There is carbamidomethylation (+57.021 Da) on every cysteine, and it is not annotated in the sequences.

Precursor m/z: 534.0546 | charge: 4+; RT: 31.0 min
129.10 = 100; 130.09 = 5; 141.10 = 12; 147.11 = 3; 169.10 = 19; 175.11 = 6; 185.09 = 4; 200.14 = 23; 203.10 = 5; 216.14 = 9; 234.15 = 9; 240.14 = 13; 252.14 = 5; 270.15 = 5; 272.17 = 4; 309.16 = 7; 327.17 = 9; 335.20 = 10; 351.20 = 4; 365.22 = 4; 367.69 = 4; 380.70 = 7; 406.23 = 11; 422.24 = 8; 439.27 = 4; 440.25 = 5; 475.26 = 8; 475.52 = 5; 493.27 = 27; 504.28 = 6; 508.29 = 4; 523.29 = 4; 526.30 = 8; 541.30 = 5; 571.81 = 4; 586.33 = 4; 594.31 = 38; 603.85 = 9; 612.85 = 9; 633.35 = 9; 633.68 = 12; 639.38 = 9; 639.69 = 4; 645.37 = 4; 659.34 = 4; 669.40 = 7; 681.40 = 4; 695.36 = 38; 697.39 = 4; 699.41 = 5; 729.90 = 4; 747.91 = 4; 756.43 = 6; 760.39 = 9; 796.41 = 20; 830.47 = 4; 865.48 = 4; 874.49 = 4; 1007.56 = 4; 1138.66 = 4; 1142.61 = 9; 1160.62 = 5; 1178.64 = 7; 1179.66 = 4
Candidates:
1. AKPAASITSKPATLTTTSATSK (99%)
Modified residues: none; Molecular formula: C91H161N25O33; Calculated monoisotopic mass: 2132.1689 Da; Precursor mass error: +9.6 ppm; Explained intensity: 75%; Source protein: BUB3-interacting and GLEBS motif-containing protein ZNF207 (ZNF207, O43670); Protein positions: 341-362; Protein's organism: Homo sapiens; Residues the ladder does not order: A1-K2, P3-A5, S9-K10, P11-T13
Assignments:
- 147.11: y1
- 234.15: y2
- 335.20: y3
- 406.23: y4
- 493.27: y5
- 594.31: y6
- 695.36: y7
- 796.41: y8
- 1178.64: y12
- 697.39: y14(2+)
- 747.91: y15(2+)
- 200.14: b2
- 439.27: b5
- 526.30: b6
- 612.85: b13(2+)
- 669.40: b14(2+)
- 129.10: y1-18
- 130.09: y1-17
- 216.14: y2-18
- 1160.62: y12-18
- 874.49: y18-18(2+)
- 351.20: b4-17
- 422.24: b5-17
- 508.29: b6-18
- 603.85: b13-18(2+)
- 141.10: internal-PA-28
- 169.10: internal-PA
- 175.11: internal-TT-28
- 185.09: internal-TT-18
- 203.10: internal-TT
- 240.14: internal-PAA
- 252.14: internal-PAT-18
- 270.15: internal-PAT
- 327.17: internal-PAAS
- 440.25: internal-PAASI
- 541.30: internal-PAASIT

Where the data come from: Organism of origin: Homo sapiens. MS2 fragmentation method: HCD.